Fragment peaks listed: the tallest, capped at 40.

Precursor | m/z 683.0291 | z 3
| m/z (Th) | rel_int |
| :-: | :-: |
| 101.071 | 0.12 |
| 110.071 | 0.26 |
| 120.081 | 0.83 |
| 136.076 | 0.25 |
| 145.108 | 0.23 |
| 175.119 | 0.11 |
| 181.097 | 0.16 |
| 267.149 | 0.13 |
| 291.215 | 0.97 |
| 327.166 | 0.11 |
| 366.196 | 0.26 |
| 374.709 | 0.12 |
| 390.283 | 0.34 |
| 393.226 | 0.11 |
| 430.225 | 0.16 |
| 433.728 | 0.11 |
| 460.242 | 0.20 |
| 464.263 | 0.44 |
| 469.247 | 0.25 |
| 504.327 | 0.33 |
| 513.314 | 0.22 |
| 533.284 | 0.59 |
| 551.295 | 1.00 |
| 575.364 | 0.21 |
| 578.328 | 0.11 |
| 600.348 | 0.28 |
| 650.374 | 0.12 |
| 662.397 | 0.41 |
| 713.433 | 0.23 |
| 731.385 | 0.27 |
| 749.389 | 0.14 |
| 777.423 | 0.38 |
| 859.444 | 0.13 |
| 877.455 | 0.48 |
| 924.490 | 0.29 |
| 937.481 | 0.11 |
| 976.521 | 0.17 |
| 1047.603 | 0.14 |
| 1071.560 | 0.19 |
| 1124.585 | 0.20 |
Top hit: [iTRAQ4plex]-TFASPTQVFFDSANVK[iTRAQ4plex]
Reliability: 0.99
Modified residues: an iTRAQ 4-plex tag on the N-terminus and an iTRAQ 4-plex tag on K16; Molecular formula: C89[13C]6H143N21[15N]2O27; Calculated monoisotopic mass: 2046.0666 Da; Protein match: ATP synthase F(1) complex subunit delta, mitochondrial (Atp5f1d, Q9D3D9); Residues: 41-56; Protein's organism: Mus musculus; Order taken from the database: T1-F2, P5-T6
Ions assigned:
101.071 immonium Q
120.081 immonium F
145.108 whole tag
291.215 y1
327.166 internal PTQ
390.283 y2
393.226 b2
464.263 b3
504.327 y3
533.284 b4-H2O
551.295 b4
575.364 y4
662.397 y5
731.385 b6-H2O
749.389 b6
777.423 y6
859.444 b7-H2O
877.455 b7
924.490 y7
976.521 b8
1071.560 y8

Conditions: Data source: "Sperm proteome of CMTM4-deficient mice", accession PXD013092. Material from Mus musculus was analysed. The sample: material: sperm; itraq mix: Cmtm4 knockout and wild type. Proteolytic enzyme: trypsin. Run on Q Exactive.